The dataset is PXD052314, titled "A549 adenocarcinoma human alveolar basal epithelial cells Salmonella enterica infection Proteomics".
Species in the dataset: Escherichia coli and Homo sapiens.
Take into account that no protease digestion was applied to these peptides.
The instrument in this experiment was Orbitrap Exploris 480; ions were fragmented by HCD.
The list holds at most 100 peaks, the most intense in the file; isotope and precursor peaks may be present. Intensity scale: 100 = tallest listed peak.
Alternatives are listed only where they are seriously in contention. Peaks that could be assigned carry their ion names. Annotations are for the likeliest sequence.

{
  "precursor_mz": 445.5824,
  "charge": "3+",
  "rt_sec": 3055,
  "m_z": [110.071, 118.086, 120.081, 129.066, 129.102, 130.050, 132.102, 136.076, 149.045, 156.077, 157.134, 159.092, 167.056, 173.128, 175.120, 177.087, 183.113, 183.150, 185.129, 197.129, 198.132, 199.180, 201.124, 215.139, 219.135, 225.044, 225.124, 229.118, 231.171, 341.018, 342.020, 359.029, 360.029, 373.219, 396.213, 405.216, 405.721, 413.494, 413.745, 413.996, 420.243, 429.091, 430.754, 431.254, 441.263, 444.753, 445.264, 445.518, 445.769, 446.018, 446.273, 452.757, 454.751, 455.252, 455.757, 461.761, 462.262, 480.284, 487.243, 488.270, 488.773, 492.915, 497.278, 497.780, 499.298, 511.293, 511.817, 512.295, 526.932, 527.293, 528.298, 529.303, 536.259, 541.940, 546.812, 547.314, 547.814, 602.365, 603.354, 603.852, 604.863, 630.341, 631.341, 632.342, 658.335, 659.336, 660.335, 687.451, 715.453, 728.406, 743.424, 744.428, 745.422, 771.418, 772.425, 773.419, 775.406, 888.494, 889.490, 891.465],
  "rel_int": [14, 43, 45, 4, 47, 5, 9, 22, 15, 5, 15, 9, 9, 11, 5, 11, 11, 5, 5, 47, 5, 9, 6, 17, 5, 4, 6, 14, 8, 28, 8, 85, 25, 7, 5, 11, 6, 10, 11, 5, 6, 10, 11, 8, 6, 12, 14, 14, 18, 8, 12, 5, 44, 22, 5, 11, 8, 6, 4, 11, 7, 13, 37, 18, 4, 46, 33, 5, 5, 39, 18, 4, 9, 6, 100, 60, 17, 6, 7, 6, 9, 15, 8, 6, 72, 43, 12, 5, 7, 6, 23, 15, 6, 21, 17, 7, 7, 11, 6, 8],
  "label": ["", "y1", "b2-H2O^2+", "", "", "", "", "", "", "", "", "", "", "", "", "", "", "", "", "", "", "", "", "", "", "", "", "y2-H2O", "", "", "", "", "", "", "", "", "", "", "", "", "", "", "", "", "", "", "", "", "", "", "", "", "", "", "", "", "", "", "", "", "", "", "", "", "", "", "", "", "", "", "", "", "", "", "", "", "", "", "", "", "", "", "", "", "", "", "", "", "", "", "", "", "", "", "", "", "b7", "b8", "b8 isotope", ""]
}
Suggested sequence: KQKGADFLVTEV
Estimated probability: 0.90
Mods: none; Chemical formula: C60H99N15O19; Theoretical neutral mass: 1333.7242 Da; Precursor mass error: +0.9 ppm; Matched intensity: 8%; Bonds covered: 3 of 11; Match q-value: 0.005; Organism: Homo sapiens; Neutral mass: 1333.725 Da